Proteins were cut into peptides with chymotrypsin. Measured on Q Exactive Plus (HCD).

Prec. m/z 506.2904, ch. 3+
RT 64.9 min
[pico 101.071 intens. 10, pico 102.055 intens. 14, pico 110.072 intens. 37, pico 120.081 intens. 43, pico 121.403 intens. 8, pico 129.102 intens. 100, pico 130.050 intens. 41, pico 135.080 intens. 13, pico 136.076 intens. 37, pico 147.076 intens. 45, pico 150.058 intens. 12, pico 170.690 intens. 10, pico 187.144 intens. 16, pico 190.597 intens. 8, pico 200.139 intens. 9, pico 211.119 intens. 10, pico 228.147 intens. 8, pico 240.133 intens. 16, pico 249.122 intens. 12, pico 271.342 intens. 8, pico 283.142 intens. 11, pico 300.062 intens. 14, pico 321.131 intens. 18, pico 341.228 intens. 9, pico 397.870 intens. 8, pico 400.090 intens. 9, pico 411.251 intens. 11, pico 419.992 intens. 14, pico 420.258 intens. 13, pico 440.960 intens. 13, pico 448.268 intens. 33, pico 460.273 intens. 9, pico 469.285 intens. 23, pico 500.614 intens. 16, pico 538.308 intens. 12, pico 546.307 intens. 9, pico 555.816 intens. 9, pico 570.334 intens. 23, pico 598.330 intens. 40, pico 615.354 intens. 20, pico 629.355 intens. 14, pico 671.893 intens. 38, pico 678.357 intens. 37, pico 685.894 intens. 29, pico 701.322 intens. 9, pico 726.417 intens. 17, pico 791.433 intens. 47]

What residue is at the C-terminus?
Q (glutamine).

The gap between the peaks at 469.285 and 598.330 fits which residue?
The difference is 129.045, which corresponds to glutamate (E), residue mass 129.043.

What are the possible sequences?
ARIQEKLDRFLQ (prob. 99%)

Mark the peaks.
imm Q 101.071
imm E 102.055
imm F 120.081
y1-17 130.050
y1 147.076
b2-17 211.119
b2 228.147
b3 341.228
b7-18^2 411.251
b7^2 420.258
y7^2 460.273
b4 469.285
precursor-17^3 500.614
y4-17 546.307
b9^2 555.816
a5 570.334
b5 598.330
b10^2 629.355
y5 678.357
b11^2 685.894
b6 726.417
y6 791.433

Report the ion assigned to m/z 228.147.
The signal at m/z 228.147 corresponds to b2, namely the first 2 residues (AR), charge 1+.